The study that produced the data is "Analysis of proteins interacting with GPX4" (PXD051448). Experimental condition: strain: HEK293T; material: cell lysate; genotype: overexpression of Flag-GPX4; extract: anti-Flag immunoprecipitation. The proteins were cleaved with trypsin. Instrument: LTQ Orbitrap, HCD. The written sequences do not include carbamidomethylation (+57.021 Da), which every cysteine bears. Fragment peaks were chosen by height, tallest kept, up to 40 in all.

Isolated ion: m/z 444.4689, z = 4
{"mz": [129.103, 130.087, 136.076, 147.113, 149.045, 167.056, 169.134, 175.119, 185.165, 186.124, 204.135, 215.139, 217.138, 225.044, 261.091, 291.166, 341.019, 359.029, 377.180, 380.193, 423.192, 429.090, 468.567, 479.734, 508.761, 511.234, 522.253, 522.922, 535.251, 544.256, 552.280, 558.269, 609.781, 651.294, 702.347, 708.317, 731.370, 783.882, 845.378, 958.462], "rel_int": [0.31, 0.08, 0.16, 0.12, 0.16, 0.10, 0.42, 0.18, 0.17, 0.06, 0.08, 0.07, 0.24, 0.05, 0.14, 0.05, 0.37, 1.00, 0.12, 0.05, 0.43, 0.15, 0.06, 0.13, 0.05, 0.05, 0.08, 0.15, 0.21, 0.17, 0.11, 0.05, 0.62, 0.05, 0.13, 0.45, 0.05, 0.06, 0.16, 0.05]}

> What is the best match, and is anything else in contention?
1) ELGKLM[Oxidation]ELHGEGSSSGK (90%)

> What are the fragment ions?
708.317 (y8), 423.192 (y9++), 129.103 (y1-H2O), 535.251 (y11-H2O++), 544.256 (y11++), 845.378 (y9), 479.734 (y10++), 147.113 (y1), 522.253 (y6), 130.087 (y1-NH3), 204.135 (y2), 215.139 (a2), 186.124 (y2-H2O), 651.294 (y7), 291.166 (y3), 380.193 (int(ELH)), 958.462 (y10)

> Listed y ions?
y1, y2, y3, y6, y7, y8, y9, y10 and y11.

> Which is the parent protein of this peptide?
Small ribosomal subunit protein eS1 (RPS3A, P61247), residues 224 to 240.

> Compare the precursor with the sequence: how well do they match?
Error -5.7 ppm vs. calculated m/z 444.4715.